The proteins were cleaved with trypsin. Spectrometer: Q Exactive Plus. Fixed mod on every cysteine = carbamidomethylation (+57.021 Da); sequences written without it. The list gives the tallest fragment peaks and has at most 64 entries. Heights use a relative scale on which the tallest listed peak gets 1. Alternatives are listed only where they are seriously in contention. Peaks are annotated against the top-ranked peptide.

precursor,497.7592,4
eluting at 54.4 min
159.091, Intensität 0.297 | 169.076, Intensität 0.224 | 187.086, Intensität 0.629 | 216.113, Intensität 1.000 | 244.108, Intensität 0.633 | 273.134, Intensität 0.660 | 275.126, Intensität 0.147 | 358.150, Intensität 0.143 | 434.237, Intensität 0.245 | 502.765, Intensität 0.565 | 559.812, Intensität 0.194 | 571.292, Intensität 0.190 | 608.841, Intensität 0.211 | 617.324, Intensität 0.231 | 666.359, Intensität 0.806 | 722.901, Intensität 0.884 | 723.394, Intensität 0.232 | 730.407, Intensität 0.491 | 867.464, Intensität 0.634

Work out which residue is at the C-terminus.
K, lysine.

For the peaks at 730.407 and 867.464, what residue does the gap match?
Between the peaks lies a gap of 137.057, matching histidine (H), for which the residue mass is 137.059.

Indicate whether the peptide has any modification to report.
No reportable modification.

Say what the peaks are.
617.324 → y6
730.407 → y7 +L
867.464 → y8 +H
434.237 → y8^2
502.765 → y9^2 +H
608.841 → y11^2 +VI
666.359 → y12^2 +D
722.901 → y13^2 +I
244.108 → b2 +GW
358.150 → b3 +N
216.113 → a2
275.126 → int. HH
159.091 → Imm-W

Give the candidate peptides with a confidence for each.
GWNWIDVIHHLSQTGPK
Estimated confidence: 99%